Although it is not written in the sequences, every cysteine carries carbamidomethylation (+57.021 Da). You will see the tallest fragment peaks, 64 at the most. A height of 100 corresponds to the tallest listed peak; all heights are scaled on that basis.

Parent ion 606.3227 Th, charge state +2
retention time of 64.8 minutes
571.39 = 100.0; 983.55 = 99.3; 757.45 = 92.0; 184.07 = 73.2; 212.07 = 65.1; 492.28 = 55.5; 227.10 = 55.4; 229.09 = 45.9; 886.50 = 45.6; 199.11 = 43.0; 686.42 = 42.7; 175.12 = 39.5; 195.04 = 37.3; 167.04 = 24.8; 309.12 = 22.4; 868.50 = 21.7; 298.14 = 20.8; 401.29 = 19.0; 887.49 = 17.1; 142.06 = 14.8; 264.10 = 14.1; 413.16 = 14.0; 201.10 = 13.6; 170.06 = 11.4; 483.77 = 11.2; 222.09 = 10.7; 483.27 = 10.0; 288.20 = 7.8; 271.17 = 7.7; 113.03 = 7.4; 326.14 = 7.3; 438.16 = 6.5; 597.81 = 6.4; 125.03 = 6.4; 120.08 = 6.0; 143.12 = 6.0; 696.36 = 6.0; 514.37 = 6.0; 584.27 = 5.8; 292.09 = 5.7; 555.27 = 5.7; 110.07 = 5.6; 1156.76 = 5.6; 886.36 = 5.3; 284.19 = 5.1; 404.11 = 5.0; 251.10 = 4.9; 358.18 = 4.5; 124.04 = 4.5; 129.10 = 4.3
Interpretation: NNPEADGIILR, 99%
Modified residues: none
Calculated monoisotopic mass: 1210.6306 Da
Precursor mass error: +0.2 ppm
Intensity explained: 73%
Bonds covered: 9 of 10
Neutral mass: 1210.631 Da
Peaks accounted for: 175.12 = y1; 199.11 = int(PE-CO); 201.10 = a2; 212.07 = b2-NH3; 227.10 = int(PE); 229.09 = b2; 271.17 = y2-NH3; 284.19 = int(GII); 288.20 = y2; 298.14 = int(PEA); 309.12 = b3-NH3; 326.14 = b3; 401.29 = y3; 413.16 = int(PEAD); 438.16 = b4-NH3; 483.27 = y9-H2O 2+; 483.77 = y9-H2O 2+ isotope; 492.28 = y9 2+; 514.37 = y4; 571.39 = y5; 597.81 = parent-NH3 2+; 686.42 = y6; 757.45 = y7; 886.50 = y8; 983.55 = y9

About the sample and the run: Digest: trypsin. Spectra from Q Exactive, fragmentation method HCD.